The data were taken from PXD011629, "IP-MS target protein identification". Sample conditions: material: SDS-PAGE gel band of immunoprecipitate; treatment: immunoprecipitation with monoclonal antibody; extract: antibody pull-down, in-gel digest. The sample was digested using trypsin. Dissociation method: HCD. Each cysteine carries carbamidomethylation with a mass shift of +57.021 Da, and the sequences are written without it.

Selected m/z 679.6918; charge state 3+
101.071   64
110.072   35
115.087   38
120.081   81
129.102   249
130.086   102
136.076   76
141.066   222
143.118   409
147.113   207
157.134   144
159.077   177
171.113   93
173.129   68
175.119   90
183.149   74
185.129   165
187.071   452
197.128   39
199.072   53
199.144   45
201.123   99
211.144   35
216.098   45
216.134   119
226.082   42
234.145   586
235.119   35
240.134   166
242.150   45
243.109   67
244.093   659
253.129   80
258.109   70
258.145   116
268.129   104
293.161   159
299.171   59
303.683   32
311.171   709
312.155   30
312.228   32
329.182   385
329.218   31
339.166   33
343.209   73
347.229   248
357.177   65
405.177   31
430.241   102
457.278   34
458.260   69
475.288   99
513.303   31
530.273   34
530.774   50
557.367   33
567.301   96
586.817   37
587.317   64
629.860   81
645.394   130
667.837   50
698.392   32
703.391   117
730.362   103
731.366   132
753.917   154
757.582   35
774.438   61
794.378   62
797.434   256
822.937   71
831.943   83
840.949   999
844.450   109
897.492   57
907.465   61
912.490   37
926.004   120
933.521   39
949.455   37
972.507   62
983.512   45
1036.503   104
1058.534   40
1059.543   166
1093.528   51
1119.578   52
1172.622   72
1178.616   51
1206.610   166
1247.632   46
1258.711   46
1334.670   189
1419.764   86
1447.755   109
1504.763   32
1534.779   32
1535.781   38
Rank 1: ADGISSTFSQRIEGLQISK [99%]
Calculated mass: 2036.0538 Da
Matched intensity: 58%
From protein: Integrin alpha-4 (ITGA4, P13612)
Protein positions: 407-425
Neutral mass: 2036.054 Da
Order not shown by the fragments: S9-I12, G14-L15
Fragment annotation: [(840.949, "y15(2+)"), (244.093, "b3"), (234.145, "y2"), (187.071, "b2"), (143.118, "GI-CO internal"), (329.182, "a4"), (797.434, "y14(2+)"), (129.102, "y1-H2O"), (347.229, "y3"), (147.113, "y1"), (159.077, "a2"), (240.134, "GIS-H2O internal"), (753.917, "y13(2+)"), (645.394, "y6"), (926.004, "y17(2+)"), (216.134, "y2-H2O"), (703.391, "y12(2+)"), (258.145, "GIS internal"), (130.086, "y1-NH3"), (201.123, "IS internal"), (475.288, "y4"), (171.113, "GI internal"), (831.943, "y15-H2O(2+)"), (629.860, "y11(2+)"), (120.081, "immonium F"), (458.260, "y4-NH3"), (173.129, "IS-CO internal"), (357.177, "b4"), (101.071, "immonium Q"), (774.438, "y7"), (299.171, "GLQ internal"), (897.492, "y16(2+)"), (1258.711, "y11"), (242.150, "LQ internal"), (983.512, "y18(2+)"), (216.098, "a3"), (226.082, "b3-H2O"), (457.278, "y4-H2O"), (339.166, "b4-H2O"), (329.218, "y3-H2O")]